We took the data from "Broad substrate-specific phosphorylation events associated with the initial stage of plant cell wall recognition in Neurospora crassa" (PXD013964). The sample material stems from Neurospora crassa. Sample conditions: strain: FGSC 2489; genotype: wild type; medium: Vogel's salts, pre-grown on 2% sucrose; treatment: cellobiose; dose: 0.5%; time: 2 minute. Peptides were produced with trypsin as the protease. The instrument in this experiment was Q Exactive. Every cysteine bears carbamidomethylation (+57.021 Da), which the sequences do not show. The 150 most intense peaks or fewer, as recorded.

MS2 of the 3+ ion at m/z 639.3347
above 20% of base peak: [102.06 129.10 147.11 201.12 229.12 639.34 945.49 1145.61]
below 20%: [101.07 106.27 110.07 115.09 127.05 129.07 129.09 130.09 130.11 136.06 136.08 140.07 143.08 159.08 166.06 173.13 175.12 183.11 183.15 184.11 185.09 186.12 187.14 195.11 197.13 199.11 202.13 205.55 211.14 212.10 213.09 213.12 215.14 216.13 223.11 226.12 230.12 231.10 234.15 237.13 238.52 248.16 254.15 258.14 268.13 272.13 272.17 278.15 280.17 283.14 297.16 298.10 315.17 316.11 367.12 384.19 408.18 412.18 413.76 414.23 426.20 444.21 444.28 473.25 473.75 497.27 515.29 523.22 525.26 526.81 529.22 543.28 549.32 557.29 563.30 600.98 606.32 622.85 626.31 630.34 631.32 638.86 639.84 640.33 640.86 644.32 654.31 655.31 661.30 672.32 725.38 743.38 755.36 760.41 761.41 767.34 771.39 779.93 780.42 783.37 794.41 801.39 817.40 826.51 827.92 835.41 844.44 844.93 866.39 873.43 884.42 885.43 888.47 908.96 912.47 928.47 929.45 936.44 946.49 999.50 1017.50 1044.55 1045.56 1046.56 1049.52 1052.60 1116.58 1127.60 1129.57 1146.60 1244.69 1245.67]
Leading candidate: no confident match
Measured neutral mass: 1914.982 Da